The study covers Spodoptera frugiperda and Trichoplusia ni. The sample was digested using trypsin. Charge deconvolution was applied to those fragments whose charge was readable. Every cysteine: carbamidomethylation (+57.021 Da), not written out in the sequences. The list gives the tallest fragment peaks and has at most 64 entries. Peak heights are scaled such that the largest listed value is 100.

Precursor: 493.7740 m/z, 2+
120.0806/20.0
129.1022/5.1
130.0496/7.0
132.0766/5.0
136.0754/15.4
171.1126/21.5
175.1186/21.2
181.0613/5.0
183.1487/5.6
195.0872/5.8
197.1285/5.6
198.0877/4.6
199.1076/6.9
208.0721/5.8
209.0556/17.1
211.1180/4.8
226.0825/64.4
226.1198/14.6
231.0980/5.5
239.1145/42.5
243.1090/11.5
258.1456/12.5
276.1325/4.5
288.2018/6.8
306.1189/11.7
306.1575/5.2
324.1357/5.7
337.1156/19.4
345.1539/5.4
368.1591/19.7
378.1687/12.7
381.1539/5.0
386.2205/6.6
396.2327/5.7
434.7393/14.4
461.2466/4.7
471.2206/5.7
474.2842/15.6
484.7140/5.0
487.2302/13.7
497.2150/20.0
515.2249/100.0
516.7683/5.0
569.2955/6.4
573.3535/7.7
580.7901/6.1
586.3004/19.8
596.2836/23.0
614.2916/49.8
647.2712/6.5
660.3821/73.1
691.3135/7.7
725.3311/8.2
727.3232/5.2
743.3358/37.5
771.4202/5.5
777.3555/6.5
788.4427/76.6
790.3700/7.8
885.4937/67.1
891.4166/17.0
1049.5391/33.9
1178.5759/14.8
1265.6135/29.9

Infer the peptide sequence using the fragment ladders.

The neutral mass is 985.533 Da for the 2+ precursor at m/z 493.7740.

y series read C-terminus first; origin at water plus a proton (19.018):
y1 175.1186: +156.1008 = R
y2 288.2018: +113.0832 = L/I
y3 474.2842: +186.0824 = W
y4 573.3535: +99.0693 = V
y5 660.3821: +87.0286 = S
y6 788.4427: +128.0606 = Q
y7 885.4937: +97.0510 = P
From the last y ion to the intact peptide (MH+): 101.05 = T

This spectrum was matched to TPQSVWLR, which has a computed mass of 985.535 Da. The mass differences alone cannot distinguish L from I.

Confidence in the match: very strong
Explained peaks: y6 at 788.4427 | y5 at 660.3821 | y7 at 885.4937 | a2 at 171.1126 | y1 at 175.1186 | y3 at 474.2842 | y7-NH3++ at 434.7393 | y4 at 573.3535 | b2 at 199.1076 | y2 at 288.2018 | y6-NH3 at 771.4202